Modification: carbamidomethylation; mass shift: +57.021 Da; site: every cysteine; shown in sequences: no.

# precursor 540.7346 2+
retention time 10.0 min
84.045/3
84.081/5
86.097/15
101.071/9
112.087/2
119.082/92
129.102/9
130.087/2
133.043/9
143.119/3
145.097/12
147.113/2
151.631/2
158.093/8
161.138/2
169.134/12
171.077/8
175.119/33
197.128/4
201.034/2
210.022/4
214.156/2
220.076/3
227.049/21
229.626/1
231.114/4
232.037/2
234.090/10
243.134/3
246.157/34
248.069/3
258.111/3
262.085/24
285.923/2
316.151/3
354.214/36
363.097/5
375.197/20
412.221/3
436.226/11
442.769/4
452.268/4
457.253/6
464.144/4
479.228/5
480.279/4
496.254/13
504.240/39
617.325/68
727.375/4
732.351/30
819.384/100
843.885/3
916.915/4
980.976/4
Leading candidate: TCSDIEEAR
Assignment confidence: almost certain, 99%
Molecular formula: C41H69N13O19S
Monoisotopic mass: 1079.4553 Da
Bond coverage: 7 of 8
Neutral mass: 1079.455 Da
Order taken from the database: T1-C2
Fragment assignments: 819.38 is y7 | 617.33 is y5 | 504.24 is y4 | 246.16 is y2 | 175.12 is y1 | 732.35 is y6 | 262.09 is b2 | 375.20 is y3 | 86.10 is imm(L/I) | 234.09 is a2 | 133.04 is imm(C(cam)) | 158.09 is y1-NH3 | 363.10 is internal CSD | 464.14 is b4 | 243.13 is internal IE | 248.07 is internal CS | 84.05 is imm(E-H2O) | 220.08 is internal CS-CO | 316.15 is internal SDI | 112.09 is imm(R-NH3)

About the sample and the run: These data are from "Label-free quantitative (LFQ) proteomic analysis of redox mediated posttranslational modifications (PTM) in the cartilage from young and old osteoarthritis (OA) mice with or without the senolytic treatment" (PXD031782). In terms of species, the sample is from Mus musculus. Experimental condition: strain: C57BL/6; material: knee joint cartilage; health: osteoarthritis (anterior cruciate ligament transection). The peptides result from digestion with trypsin. The spectra were recorded on Q Exactive HF.